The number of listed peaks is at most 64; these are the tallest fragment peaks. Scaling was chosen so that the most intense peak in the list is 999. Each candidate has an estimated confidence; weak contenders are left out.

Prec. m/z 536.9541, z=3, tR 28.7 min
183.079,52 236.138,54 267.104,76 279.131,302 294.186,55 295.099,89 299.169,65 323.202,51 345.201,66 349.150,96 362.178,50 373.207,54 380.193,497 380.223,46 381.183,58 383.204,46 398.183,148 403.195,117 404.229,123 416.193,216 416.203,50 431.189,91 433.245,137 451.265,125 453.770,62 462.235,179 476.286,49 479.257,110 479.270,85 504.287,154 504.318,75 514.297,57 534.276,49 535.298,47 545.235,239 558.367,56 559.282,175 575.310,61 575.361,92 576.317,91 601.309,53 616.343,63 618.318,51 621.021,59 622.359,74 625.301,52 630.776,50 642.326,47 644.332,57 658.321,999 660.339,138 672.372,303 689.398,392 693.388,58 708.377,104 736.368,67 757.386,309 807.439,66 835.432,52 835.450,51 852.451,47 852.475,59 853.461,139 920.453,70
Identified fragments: 279.131 y2 | 416.193 y3 | 545.235 y4 | 658.321 y5 | 757.386 y6 | 920.453 y7 | 504.318 b4 | 575.361 b5 | 689.398 b6 | 345.201 b6^2+ | 852.451 b7 | 398.183 y3-H2O | 601.309 y10-NH3^2+ | 672.372 b6-NH3 | 835.432 b7-NH3 | 299.169 int IAN | 349.150 int ANY | 380.193 int LEH | 462.235 int YIAN | 476.286 int KYIA
Candidate: VKYIANYVLEHPY
Certainty: 0.99
Formula: C78H113N17O20 | Monoisotopic mass: 1607.8348 Da | Error: +3.5 ppm | Share of listed intensity explained: 56% | Cleavages seen: 8 of 12 | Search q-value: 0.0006 | From protein: Carboxypeptidase B (Cpb1, B2RS76) | Position in protein: 403-415 | Species: Mus musculus | Observed mass: 1607.840 Da | Residues the ladder does not order: V1-I4, P12-Y13

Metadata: Species: Mus musculus. No protease was added before measurement. Instrument for these spectra: timsTOF HT.